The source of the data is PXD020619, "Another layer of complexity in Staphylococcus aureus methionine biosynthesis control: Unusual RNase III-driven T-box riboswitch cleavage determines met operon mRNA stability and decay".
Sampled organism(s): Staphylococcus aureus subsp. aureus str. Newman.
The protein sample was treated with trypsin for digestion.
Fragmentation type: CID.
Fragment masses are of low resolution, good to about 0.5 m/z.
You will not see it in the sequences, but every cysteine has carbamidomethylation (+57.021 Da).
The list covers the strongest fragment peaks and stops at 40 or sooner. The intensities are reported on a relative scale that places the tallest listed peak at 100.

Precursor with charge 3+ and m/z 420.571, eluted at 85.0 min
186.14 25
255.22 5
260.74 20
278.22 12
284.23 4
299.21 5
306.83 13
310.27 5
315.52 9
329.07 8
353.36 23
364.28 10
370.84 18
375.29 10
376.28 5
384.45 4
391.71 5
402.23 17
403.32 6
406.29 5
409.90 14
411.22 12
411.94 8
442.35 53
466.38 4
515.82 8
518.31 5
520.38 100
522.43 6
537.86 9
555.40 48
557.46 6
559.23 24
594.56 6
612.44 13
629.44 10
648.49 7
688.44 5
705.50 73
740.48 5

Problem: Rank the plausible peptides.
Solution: AAADLLGQPLYK
Confidence: firm, 99%
Close rivals: n/a

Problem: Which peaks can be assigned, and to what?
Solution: a3 (186.14); y4(2+) (260.74); b6(2+) (278.22); b7(2+) (306.83); y2 (310.27); y6(2+) (353.36); b8(2+) (370.84); y3-NH3 (406.29); y7(2+) (409.90); b5 (442.35); y8(2+) (466.38); y4 (520.38); b6 (555.40); b11(2+) (557.46); y10(2+) (559.23); b7 (612.44); y5 (648.49); y6-NH3 (688.44); y6 (705.50); b8 (740.48)

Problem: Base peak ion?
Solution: Assignment for m/z 520.38: y4, i.e. the last 4 residues (PLYK), charge 1+.